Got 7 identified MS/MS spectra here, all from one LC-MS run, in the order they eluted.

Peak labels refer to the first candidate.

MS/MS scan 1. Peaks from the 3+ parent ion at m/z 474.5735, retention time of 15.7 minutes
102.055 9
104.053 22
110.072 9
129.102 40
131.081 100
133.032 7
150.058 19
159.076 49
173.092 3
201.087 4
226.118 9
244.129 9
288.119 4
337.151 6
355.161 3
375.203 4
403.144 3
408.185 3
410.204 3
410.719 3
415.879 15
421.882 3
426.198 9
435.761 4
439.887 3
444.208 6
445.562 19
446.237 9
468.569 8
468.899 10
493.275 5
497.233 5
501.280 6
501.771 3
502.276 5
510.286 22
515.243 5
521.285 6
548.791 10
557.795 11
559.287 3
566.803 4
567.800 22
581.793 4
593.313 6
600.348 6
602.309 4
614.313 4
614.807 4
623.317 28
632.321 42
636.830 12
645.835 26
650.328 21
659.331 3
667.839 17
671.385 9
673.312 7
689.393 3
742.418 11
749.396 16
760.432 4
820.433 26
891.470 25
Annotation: a2 131.081; b2 159.076; y11++ 632.321; y11-H2O++ 623.317; y7 820.433; y8 891.470; y10++ 567.800; y9++ 510.286; immonium M 104.053; y5 650.328; y1 150.058; y12+++ 445.562; y12++ 667.839; y6 749.396; b12++ 636.830; precursor-NH3+++ 468.899; immonium E 102.055; y8++ 446.237; internal DK 244.129; precursor-H2O+++ 468.569; b7 673.312; internal AEDK 444.208; y9-H2O++ 501.280; y4 521.285; y6++ 375.203; internal AE 201.087; b3 288.119; b4 403.144; y12-NH3++ 659.331; y11+++ 421.882; y7++ 410.719; internal AE-CO 173.092; y9-NH3++ 501.771; y10-NH3++ 559.287
Hits:
#1 SAEDKAAVERSKM, confident, 99%
Formula: C57H100N18O22S | Theoretical neutral mass: 1420.6980 Da | Order not fixed by the main ion series: R10-K12

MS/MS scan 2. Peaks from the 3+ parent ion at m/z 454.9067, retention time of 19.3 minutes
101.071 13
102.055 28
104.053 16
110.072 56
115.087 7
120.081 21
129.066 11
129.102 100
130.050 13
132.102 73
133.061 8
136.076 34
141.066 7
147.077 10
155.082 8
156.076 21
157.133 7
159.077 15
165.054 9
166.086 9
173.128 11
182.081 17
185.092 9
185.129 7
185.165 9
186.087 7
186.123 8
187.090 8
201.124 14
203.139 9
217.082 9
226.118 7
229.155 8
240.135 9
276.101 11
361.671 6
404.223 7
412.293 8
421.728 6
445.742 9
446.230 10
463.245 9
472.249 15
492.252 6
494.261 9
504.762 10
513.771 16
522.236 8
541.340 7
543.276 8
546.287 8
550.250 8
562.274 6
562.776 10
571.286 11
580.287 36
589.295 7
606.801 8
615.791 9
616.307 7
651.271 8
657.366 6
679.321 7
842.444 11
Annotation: y1 132.102; b11++ 580.287; b10-H2O++ 513.771; b4 472.249; b2 201.124; b11-H2O++ 571.286; b8 842.444; a2 173.128; b9-H2O++ 463.245; y2 203.139; b12-H2O++ 606.801; y2-H2O 185.129; b8++ 421.728; b6 657.366
Hits:
#1 VTRDGKNATTDAL isolated at M+1, confident, 99%
Formula: C55H96N18O22 | Theoretical neutral mass: 1360.6947 Da | Order not fixed by the main ion series: V1-T2, R3-D4, G5-K6, N7-A8, T9-D11

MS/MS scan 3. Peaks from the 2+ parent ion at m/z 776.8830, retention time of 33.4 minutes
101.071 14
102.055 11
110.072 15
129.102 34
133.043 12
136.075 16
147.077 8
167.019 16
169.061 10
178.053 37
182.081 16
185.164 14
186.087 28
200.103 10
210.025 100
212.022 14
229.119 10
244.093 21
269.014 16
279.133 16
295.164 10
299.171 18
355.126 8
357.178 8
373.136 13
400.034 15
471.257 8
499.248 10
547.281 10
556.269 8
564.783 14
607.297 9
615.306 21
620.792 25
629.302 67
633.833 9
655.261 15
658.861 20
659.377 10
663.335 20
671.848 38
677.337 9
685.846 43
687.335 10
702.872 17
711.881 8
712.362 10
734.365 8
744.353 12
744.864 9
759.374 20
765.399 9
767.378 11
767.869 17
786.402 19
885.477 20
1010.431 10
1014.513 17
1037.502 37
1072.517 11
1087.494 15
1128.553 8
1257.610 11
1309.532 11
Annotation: b11++ 629.302; b12++ 685.846; b2 186.087; b11-NH3++ 620.792; b8 885.477; b7 786.402; b9 1014.513; precursor-NH3++ 767.869; y1 182.081; immonium Y 136.075; immonium Q 101.071; b10++ 564.783; internal ENE 373.136; immonium C(cam) 133.043; precursor-H2O++ 767.378; b11 1257.610; immonium E 102.055; y2 295.164; b9-NH3++ 499.248; b2-NH3 169.061; b6 687.335; b12-NH3++ 677.337; internal NEI 357.178; b10 1128.553; b10-NH3++ 556.269; internal ENE-H2O 355.126
Hits:
#1 GQC[+57.0215]GRKVVENEIY isolated at M+1, confident, 99%
Formula: C65H106N20O22S | Theoretical neutral mass: 1550.7511 Da | Order not fixed by the main ion series: G1-Q2, C3-K6

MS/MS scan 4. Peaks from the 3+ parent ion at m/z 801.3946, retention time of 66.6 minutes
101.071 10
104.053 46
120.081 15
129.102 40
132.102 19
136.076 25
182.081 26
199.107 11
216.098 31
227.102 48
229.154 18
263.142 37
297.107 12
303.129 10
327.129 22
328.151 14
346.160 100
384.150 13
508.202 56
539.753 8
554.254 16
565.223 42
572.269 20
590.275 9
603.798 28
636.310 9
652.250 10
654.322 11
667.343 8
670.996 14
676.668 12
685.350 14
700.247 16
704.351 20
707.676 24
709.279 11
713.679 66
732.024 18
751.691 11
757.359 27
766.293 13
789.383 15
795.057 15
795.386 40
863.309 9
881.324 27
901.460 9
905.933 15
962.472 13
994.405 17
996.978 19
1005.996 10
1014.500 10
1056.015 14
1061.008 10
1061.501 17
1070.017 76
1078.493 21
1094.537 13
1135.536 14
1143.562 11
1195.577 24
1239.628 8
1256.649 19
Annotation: b19++ 1070.017; immonium M 104.053; precursor-NH3+++ 795.386; y2 263.142; b11++ 603.798; y10 1195.577; b10 1078.493; b18-H2O++ 996.978; y1 132.102; b19-NH3++ 1061.501; b16++ 905.933; precursor-H2O+++ 795.057; b20++ 1135.536; b17++ 962.472; y9 1094.537; b12++ 654.322; b18++ 1005.996; b19-H2O++ 1061.008; immonium Q 101.071; b10++ 539.753
Hits:
#1 SSSKRMNTGEKTTMRDLSQML isolated at M+1, fairly confident, 90%
Formula: C95H169N31O35S3 | Theoretical neutral mass: 2400.1559 Da | Order not fixed by the main ion series: S1-E10, T13-D16

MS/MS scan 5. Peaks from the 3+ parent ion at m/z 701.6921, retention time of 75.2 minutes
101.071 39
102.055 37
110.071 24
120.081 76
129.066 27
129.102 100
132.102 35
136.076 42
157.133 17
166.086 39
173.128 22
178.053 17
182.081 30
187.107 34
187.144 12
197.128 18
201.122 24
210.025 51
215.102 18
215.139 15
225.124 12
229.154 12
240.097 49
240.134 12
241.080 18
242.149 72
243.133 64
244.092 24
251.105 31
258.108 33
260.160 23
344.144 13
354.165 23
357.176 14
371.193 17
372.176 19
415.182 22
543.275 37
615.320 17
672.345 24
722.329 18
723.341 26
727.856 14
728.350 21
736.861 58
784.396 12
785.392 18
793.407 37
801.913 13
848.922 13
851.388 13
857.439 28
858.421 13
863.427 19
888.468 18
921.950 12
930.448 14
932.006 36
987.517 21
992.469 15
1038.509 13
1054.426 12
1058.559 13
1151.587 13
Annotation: y2-H2O 242.149; y2-NH3 243.133; b13++ 736.861; immonium Q 101.071; b14++ 793.407; b5 543.275; immonium E 102.055; y1 132.102; b15++ 857.439; b12++ 672.345; y2 260.160; internal EEGV 415.182; b13-NH3++ 728.350; y3-NH3 372.176; y3-H2O 371.193; b11++ 615.320; internal LNE 357.176; b13-H2O++ 727.856; b15-NH3++ 848.922; b2-H2O 240.134; b16++ 921.950; b14-H2O++ 784.396
Hits:
#1 KEEGVKQDTTLNELQEQL isolated at M+1, fairly confident, 90%
Formula: C88H148N24O35 | Theoretical neutral mass: 2101.0539 Da | Order not fixed by the main ion series: K1-V5, K6-L11

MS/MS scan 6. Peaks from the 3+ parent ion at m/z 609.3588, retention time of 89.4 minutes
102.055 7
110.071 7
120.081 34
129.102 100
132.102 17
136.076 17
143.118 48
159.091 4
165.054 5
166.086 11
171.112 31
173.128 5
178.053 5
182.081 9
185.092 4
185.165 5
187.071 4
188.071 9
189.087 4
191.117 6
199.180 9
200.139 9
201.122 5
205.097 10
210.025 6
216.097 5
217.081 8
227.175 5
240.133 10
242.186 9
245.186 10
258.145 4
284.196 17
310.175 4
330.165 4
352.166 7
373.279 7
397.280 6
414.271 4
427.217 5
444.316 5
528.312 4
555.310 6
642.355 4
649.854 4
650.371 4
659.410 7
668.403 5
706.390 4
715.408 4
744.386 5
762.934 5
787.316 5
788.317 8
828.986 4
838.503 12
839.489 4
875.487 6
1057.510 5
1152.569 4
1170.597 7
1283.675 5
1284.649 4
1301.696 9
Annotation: a2 143.118; b2 171.112; b3 284.196; y1 132.102; b8 838.503; y2 245.186; y12 1301.696; y3 373.279; y6 659.410; immonium E 102.055; y8 875.487; b4 397.280; y12-H2O 1283.675; y4 444.316; y2-H2O 227.175; y14-H2O++ 762.934; internal PSEL 427.217; internal SEL 330.165; internal TAKI 414.271; y13-H2O++ 706.390
Hits:
#1 AVIIKPSELSENTAKIL, confident, 99%
Formula: C82H144N20O26 | Theoretical neutral mass: 1825.0561 Da | Order not fixed by the main ion series: A1-V2, P6-E8, S10-E11, N12-T13

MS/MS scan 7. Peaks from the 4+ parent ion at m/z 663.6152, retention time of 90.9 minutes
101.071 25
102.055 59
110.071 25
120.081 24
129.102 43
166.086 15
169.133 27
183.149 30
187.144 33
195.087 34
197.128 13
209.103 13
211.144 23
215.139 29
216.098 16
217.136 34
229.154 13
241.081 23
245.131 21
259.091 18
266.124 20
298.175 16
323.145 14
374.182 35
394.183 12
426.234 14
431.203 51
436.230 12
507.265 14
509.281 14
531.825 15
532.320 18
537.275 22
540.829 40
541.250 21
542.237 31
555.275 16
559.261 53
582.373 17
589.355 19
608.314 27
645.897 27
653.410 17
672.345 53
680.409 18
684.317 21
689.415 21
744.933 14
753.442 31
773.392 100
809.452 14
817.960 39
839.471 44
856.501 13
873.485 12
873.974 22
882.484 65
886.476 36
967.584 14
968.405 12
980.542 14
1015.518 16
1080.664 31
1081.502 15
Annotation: y7 773.392; b16++ 882.484; immonium E 102.055; y6 672.345; y5 559.261; y4 431.203; b8 839.471; b10++ 540.829; b15++ 817.960; y8 886.476; y3 374.182; internal GH 195.087; internal IT-CO 187.144; b14++ 753.442; y5-NH3 542.237; internal IP-CO 183.149; internal IT 215.139; b12++ 645.897; a1 101.071; immonium H 110.071; immonium F 120.081; internal EE-H2O 241.081; internal IP 211.144; b16-NH3++ 873.974; internal PLSQEE 684.317; b13++ 689.415; internal GHA 266.124; b11++ 589.355; b13-H2O++ 680.409; internal EE 259.091; b10-NH3++ 532.320; b6 653.410; b5 582.373; internal PLSQE 555.275; y9 1015.518; internal SQ 216.098; internal PLS 298.175; y1 166.086; b10-H2O++ 531.825; b15-NH3++ 809.452; b14-NH3++ 744.933; internal PLSQ 426.234; b18-H2O++ 980.542; internal QGH 323.145; internal IT-H2O 197.128; internal HA 209.103; b16-H2O++ 873.485; internal LQGH 436.230; internal QGHA 394.183
Hits:
#1 QLRIAAGEKIPLSQEEITLQGHAF isolated at M+2, confident, 99%
Formula: C118H193N33O36 | Theoretical neutral mass: 2648.4286 Da | Order not fixed by the main ion series: Q1-A5, G7-E8, K9-I10, H22-A23

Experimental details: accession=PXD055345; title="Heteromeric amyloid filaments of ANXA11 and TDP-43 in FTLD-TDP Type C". The origin of the sample is Homo sapiens. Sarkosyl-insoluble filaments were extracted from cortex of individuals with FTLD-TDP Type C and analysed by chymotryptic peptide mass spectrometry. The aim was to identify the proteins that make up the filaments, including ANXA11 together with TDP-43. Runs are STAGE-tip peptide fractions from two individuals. Recorded for this sample: material: prefrontal cortex, sarkosyl-insoluble filament extract; clinical group: FTLD-TDP type C; extract: sarkosyl-insoluble, chymotrypsin digest; fraction: 1. The proteins underwent chymotrypsin digestion. For these measurements the instrument was Q Exactive Plus and fragmentation was done by HCD.